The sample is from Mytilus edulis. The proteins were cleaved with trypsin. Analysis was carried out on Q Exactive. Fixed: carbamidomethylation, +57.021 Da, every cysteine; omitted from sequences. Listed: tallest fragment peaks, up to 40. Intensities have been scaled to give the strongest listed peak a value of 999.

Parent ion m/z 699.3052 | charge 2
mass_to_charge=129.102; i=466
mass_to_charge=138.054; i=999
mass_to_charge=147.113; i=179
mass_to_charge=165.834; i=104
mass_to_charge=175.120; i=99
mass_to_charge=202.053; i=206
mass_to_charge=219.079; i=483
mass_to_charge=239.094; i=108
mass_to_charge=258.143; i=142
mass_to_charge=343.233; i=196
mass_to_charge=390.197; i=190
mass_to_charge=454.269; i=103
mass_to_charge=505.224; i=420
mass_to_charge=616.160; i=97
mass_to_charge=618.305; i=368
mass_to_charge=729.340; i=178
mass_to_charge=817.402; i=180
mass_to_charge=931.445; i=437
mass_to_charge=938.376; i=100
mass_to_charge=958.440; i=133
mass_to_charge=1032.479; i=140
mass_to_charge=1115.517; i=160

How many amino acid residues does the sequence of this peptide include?
A total of 12 residues.

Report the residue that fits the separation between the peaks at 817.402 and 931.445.
The difference is 114.043, which corresponds to asparagine (N), residue mass 114.043.

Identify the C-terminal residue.
Lysine [K].

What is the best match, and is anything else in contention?
AM(+15.99)M(+15.99)TNAQLDNEK
Estimated probability: 0.99

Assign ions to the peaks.
y1-H2O+	129.102
y1+	147.113
b2+	219.079
y2-H2O+	258.143
y3+	390.197
y4+	505.224
y5+	618.305
y6-NH3+	729.340
y7+	817.402
y8+	931.445

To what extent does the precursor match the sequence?
The error is -0.3 ppm, given a calculated m/z of 699.3054.